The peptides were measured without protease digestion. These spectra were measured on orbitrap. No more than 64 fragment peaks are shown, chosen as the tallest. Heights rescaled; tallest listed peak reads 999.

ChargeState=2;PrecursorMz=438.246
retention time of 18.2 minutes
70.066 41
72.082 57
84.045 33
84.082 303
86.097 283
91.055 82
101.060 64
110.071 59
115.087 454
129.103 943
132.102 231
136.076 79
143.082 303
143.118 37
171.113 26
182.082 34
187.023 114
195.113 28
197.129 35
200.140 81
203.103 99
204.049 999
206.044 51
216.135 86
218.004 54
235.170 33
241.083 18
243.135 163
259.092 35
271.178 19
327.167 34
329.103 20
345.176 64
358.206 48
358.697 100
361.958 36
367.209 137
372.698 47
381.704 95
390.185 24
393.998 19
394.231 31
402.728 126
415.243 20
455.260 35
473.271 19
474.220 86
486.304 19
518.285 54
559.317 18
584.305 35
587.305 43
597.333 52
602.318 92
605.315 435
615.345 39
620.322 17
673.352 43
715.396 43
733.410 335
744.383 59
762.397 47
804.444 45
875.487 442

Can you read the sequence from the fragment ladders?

Converting the precursor at m/z 438.246 (2+) to neutral mass gives 874.477 Da.

Here is the y series, read from the C-terminus and starting from water plus a proton (19.018):
y1 132.102: +113.084 = L/I
y3 390.185: +258.083 = tentatively E + E
y4 518.285: +128.100 = K
y5 605.315: +87.030 = S
y6 733.410: +128.095 = K
y7 804.444: +71.034 = A
What remains between the final y ion and the whole peptide (MH+)? 71.04 = A

b series read N-terminus first; origin at a proton (1.007):
b2 143.082: +142.075 = tentatively A + A
b3 271.178: +128.096 = K
b4 358.206: +87.028 = S
b5 486.304: +128.098 = K
b6 615.345: +129.041 = E
b7 744.383: +129.038 = E
Delta mass, final b ion to full peptide (MH+ minus water): 113.09 = L/I

The spectrum matches AAKSKEEL, whose calculated mass is 874.476 Da. Note that the steps do not separate L from I.

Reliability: 0.99
Annotated peaks: imm E-H2O 84.05; imm K-NH3 84.08; imm L/I 86.10; a2 115.09; y1 132.10; b2 143.08; int AK 200.14; int KS 216.14; int EE-H2O 241.08; y2-H2O 243.14; int EE 259.09; b3 271.18; int SKE-H2O 327.17; int SKE 345.18; b4 358.21; y6-NH3²⁺ 358.70; y6²⁺ 367.21; b7²⁺ 372.70; y3 390.19; y7²⁺ 402.73; int KSKE 473.27; int SKEE 474.22; b5 486.30; y4 518.29; y5-H2O 587.31; b6-H2O 597.33; y5 605.32; b6 615.35; y6-H2O 715.40; y6 733.41; b7 744.38; y7 804.44; precursor 875.49